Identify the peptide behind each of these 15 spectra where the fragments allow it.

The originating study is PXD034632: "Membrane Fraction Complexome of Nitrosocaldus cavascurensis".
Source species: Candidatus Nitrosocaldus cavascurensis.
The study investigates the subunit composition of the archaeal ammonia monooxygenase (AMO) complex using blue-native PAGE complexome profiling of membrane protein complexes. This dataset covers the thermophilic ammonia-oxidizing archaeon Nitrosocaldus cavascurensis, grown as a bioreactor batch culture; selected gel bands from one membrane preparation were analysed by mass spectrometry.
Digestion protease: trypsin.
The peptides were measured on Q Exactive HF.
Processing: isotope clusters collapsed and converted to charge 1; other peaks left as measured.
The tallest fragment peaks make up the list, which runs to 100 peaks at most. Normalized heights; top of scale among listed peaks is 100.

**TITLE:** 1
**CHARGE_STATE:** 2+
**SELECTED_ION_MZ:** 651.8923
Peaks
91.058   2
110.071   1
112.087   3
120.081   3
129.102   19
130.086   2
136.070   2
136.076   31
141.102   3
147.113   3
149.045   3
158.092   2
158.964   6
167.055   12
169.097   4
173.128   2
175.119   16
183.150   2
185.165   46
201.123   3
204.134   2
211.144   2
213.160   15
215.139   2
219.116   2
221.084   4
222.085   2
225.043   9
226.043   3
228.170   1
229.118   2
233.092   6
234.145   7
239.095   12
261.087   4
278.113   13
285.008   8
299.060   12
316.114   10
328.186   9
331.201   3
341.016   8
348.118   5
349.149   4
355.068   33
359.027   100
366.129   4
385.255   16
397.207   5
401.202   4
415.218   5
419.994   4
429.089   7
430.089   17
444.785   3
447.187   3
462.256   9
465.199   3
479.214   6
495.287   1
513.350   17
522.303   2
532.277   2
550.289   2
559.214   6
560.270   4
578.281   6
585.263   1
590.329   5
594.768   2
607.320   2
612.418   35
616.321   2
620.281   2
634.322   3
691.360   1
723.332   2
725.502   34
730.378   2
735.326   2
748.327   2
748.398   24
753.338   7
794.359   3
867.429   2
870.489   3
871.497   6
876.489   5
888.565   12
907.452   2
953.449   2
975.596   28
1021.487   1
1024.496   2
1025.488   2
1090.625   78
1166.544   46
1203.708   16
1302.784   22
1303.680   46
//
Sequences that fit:
1. VIDSYIVKPLR | 99%
Mods: none | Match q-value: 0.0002 | Protein match: DUF1616 domain-containing protein (NCAV_0610, A0A2K5AQ73) | Location: 5-15 | Species: Candidatus Nitrosocaldus | Order not shown by the fragments: P9-L10
Peaks accounted for: imm R-NH3 112.087; imm Y 136.076; y1-NH3 158.092; y1 175.119; a2 185.165; b2 213.160; b3 328.186; internal DSY-H2O 348.118; internal DSY 366.129; y3 385.255; b4-H2O 397.207; b4 415.218; y7 2+ 444.785; internal IDSY 479.214; y4 513.350; a5 550.289; b5-H2O 560.270; b5 578.281; y5 612.418; b6 691.360; y6 725.502; y7 888.565; y8 975.596; y9 1090.625; y10 1203.708; parent 1302.784

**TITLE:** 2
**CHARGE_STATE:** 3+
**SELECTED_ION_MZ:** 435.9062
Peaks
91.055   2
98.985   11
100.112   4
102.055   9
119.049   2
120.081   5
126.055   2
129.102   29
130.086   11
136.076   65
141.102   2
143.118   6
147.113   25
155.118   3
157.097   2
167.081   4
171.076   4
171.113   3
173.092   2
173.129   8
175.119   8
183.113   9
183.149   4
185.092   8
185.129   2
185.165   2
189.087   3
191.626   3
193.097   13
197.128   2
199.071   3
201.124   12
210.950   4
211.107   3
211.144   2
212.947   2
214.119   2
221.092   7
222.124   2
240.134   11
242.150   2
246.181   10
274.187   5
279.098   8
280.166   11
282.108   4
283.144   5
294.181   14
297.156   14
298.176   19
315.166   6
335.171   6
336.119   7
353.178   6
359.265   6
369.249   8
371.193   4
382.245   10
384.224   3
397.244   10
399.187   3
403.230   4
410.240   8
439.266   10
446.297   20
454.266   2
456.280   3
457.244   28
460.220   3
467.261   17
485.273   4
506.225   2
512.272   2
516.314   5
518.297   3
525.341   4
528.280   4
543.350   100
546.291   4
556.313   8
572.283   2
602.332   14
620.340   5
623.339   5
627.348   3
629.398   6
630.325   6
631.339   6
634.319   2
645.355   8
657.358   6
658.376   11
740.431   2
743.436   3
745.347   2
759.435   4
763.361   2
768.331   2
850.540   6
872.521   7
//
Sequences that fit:
1. EKGIGYDPSLVK | 99%
Mods: none | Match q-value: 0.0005 | Protein match: Putative subtilase family protein (NCAV_0189, A0A2K5AP55) | Location: 795-806 | Species: Candidatus Nitrosocaldus | Order not shown by the fragments: E1-G3, I4-G5
Peaks accounted for: a1 102.055; y1-H2O 129.102; y1-NH3 130.086; imm Y 136.076; internal GI-CO 143.118; y1 147.113; internal PS-CO 157.097; internal PS-H2O 167.081; internal GI 171.113; internal SL-CO 173.129; internal SL-H2O 183.113; internal PS 185.092; internal GY-CO 193.097; internal SL 201.124; internal GY 221.092; b2-H2O 240.134; y2 246.181; internal YD 279.098; internal PSL-H2O 280.166; b3-H2O 297.156; internal PSL 298.176; b3 315.166; internal GYD 336.119; y3 359.265; internal PSLV 397.244; b4-H2O 410.240; y4 446.297; b5-H2O 467.261; b5 485.273; y5-H2O 525.341; y5 543.350; b6-H2O 630.325; y6 658.376; b7-H2O 745.347; b7 763.361

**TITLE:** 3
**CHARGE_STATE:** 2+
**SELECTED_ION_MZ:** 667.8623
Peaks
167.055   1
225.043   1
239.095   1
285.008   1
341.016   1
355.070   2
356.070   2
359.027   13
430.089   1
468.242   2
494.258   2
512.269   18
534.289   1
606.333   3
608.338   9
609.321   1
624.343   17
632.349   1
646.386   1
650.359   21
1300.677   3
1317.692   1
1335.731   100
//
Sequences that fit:
1. LRDKQEYINR | 60%
Peaks accounted for: b5-NH3 624.343

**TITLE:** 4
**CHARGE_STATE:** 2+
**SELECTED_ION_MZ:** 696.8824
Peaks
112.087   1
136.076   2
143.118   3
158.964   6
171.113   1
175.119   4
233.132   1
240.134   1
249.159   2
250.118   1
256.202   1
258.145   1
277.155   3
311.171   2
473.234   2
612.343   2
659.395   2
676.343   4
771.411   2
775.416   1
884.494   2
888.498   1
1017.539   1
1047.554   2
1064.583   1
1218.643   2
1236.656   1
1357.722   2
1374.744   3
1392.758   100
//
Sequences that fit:
1. GLSAYLEQSIRR | 90%
Mods: none | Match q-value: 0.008 | Protein match: DUF2070 domain-containing protein (NCAV_0774, A0A2K5AQQ2) | Location: 478-489 | Species: Candidatus Nitrosocaldus | Order not shown by the fragments: G1-L2, Y5-E7, Q8-R11
Peaks accounted for: imm R-NH3 112.087; imm Y 136.076; a2 143.118; b2 171.113; y1 175.119; b3-H2O 240.134; b3 258.145; b4-H2O 311.171; y5 659.395; y6-NH3 771.411; y7-NH3 884.494; y8-NH3 1047.554; y8 1064.583; b11 1218.643; parent 1392.758

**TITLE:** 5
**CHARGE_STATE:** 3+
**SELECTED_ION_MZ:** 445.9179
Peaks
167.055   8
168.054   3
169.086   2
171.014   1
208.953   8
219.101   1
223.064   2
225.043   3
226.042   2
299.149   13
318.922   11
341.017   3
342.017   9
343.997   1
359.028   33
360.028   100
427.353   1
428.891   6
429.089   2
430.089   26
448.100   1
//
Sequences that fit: no peptide assigned

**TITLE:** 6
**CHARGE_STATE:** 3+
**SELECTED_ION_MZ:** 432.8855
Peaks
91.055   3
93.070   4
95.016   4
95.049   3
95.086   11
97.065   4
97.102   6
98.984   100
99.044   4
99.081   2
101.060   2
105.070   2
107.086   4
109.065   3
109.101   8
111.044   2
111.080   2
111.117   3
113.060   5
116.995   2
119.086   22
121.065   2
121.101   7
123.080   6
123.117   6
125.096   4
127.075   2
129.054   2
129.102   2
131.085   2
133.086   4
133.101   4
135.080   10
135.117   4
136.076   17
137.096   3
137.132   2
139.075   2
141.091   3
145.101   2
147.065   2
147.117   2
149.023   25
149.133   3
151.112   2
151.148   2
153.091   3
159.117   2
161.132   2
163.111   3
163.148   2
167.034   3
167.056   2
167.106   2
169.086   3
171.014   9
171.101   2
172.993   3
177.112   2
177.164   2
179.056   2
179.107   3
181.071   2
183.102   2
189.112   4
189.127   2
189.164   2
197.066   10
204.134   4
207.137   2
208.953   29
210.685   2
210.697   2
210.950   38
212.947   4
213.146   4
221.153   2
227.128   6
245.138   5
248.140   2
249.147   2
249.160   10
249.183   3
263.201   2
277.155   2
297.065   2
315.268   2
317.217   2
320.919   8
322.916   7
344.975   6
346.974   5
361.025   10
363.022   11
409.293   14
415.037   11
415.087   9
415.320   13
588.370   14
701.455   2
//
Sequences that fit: no reliable match

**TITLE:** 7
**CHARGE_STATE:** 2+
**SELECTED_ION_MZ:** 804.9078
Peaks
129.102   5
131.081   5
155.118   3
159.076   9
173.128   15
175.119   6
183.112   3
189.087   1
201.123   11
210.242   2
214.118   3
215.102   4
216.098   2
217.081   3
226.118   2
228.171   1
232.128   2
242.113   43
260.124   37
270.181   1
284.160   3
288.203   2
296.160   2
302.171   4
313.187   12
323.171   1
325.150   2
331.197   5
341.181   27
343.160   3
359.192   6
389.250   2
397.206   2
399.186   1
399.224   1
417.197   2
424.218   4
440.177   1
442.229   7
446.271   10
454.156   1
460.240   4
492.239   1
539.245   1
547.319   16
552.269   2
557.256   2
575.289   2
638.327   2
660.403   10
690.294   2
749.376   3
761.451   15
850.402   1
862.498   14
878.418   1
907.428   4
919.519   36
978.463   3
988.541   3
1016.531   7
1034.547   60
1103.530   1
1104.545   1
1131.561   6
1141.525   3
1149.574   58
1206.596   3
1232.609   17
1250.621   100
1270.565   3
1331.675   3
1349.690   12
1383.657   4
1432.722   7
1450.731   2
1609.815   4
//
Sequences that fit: no confident match

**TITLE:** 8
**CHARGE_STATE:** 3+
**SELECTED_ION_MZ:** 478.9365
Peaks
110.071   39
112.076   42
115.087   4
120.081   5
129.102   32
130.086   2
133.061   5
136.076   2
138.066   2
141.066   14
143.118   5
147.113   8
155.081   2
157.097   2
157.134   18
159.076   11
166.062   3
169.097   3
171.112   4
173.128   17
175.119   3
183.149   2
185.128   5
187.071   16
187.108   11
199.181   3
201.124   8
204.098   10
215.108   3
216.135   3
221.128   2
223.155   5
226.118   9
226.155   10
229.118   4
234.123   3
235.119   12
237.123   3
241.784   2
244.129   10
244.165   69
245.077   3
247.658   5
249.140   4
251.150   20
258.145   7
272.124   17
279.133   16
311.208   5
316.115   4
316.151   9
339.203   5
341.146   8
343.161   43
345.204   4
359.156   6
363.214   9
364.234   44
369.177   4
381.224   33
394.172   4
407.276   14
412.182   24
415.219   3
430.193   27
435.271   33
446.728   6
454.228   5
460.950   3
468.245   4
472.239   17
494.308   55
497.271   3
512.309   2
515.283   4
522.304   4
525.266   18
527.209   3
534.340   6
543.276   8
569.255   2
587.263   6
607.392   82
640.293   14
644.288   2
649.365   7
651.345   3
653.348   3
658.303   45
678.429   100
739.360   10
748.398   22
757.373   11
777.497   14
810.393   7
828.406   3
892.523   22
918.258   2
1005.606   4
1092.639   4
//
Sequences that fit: not identified

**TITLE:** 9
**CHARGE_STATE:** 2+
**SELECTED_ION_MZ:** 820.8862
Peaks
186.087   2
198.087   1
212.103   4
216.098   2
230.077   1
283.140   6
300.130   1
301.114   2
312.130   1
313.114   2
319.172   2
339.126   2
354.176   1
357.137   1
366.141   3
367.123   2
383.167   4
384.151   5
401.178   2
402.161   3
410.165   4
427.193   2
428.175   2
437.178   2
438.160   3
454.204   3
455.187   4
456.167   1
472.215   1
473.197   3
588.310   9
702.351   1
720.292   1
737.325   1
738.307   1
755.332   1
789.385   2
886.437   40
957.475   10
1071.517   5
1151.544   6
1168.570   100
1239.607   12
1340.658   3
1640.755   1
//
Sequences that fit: none found

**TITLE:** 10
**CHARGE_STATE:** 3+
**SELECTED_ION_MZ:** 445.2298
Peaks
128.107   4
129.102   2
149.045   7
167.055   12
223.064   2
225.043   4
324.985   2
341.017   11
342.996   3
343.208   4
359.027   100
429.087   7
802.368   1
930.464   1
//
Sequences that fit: no peptide assigned

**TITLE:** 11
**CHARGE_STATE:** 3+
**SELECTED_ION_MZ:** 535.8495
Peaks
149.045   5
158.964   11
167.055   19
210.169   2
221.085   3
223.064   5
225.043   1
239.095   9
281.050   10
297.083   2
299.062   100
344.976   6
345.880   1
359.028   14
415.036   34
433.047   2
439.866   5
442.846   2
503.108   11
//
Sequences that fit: unassigned

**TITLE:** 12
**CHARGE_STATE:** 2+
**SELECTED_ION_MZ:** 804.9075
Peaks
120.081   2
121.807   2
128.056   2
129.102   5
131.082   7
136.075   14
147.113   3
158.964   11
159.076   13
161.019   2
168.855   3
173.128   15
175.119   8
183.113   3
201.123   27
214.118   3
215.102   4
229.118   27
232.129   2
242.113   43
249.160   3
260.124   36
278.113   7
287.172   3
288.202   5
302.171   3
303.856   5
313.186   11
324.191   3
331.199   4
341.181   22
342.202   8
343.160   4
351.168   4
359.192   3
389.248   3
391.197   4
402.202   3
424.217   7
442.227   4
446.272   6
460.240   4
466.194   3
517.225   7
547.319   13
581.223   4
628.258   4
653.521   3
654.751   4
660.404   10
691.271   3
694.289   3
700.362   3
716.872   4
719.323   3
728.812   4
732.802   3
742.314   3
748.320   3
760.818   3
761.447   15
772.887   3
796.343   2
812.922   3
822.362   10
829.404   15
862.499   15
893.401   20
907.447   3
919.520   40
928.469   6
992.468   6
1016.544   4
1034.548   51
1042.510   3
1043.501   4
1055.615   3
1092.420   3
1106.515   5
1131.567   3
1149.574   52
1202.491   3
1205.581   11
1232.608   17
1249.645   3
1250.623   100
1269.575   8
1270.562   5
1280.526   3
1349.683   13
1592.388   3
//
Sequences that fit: unknown

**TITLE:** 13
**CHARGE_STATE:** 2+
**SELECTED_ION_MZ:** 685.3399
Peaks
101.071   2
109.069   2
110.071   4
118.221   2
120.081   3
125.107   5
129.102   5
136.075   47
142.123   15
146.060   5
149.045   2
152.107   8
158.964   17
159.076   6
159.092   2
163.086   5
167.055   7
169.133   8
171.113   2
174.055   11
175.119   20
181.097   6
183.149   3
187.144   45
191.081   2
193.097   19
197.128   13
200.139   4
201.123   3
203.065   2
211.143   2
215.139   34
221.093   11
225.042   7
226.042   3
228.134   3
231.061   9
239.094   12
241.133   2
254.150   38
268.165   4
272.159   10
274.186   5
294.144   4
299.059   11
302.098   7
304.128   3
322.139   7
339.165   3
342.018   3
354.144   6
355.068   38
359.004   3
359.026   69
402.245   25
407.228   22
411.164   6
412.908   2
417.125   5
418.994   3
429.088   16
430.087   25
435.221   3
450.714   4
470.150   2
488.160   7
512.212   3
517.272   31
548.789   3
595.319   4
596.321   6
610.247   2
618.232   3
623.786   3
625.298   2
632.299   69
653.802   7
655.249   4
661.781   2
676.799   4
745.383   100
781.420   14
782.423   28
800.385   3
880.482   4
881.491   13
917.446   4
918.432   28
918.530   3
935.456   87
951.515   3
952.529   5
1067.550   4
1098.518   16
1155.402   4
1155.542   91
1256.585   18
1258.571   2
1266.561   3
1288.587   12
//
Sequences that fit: none found

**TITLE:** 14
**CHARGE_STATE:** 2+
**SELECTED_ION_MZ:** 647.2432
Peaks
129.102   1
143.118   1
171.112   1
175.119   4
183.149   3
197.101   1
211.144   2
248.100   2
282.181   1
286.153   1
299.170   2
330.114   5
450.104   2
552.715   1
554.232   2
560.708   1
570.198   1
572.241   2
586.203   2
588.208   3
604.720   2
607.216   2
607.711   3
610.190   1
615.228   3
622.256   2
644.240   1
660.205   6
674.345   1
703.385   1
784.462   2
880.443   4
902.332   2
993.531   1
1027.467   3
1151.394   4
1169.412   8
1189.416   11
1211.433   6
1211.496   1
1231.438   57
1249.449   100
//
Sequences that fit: no reliable match

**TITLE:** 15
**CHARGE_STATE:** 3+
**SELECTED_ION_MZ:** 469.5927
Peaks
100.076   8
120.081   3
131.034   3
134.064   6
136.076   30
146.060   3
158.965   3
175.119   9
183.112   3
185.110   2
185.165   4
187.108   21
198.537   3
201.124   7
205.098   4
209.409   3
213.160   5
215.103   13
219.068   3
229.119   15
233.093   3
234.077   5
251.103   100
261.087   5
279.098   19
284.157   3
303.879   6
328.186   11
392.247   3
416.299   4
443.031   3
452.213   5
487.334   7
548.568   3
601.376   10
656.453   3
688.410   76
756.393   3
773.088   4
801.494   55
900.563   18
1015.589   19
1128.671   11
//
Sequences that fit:
1. EVFTELNRISAK | 25%
Peaks accounted for: imm F 120.081; a2 201.124; b2 229.119; y7-H2O 2+ 392.247; y6 688.410; y7 801.494